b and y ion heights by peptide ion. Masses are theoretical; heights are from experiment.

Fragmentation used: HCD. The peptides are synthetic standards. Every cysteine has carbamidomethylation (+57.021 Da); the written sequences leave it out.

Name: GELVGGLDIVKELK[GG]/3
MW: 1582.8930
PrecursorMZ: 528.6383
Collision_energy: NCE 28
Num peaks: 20
187.071 85 b2
261.156 60 y1
300.155 100 b3
374.240 11 y2
399.224 19 b4
456.245 24 b5
479.782 5 y7²⁺
503.282 7 y3
536.324 46 y8²⁺
564.835 34 y9²⁺
593.346 85 y10²⁺
631.377 43 y4
642.880 61 y11²⁺
699.422 35 y12²⁺
730.446 72 y5
843.530 27 y6
958.557 51 y7
1071.641 7 y8
1128.662 6 y9
1185.684 18 y10

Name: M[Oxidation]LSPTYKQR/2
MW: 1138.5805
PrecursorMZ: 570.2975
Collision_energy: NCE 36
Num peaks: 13
175.119 13 y1
261.127 51 b2
303.178 7 y2
348.159 16 b3
348.195 2 y5²⁺
396.722 21 y6²⁺
431.272 6 y3
440.238 14 y7²⁺
594.336 14 y4
695.383 14 y5
792.436 100 y6
879.468 67 y7
992.552 8 y8

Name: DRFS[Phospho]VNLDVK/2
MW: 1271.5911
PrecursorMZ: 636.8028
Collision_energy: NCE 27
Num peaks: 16
147.113 39 y1
246.181 100 y2
272.135 5 b2
361.208 11 y3
419.204 4 b3
456.702 4 b7²⁺
474.292 5 y4
514.216 4 b8²⁺
579.289 32 y9²⁺
586.202 2 b4
687.404 9 y6
799.313 10 b6
854.402 3 y7
912.398 12 b7
1027.424 76 b8
1126.493 18 b9

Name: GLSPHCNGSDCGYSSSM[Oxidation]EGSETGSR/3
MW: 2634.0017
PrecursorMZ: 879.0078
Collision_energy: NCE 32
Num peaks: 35
171.113 12 b2
175.119 10 y1
258.145 8 b3
262.151 9 y2
319.172 25 y3
420.220 37 y4
485.201 12 y9²⁺
492.257 7 b5
513.209 4 b10²⁺
528.717 9 y10²⁺
549.263 21 y5
572.233 6 y11²⁺
621.735 5 b12²⁺
636.295 25 y6
652.287 7 b6
693.316 100 y7
703.267 4 b13²⁺
746.783 5 b14²⁺
766.330 4 b7
822.359 70 y8
823.352 25 b8
910.384 8 b9
969.394 30 y9
1025.411 19 b10
1056.426 37 y10
1143.458 36 y11
1185.441 11 b11
1189.439 5 y22²⁺
1230.490 45 y12
1242.463 30 b12
1393.554 4 y13
1405.526 16 b13
1450.575 4 y14
1492.558 7 b14
1579.590 4 b15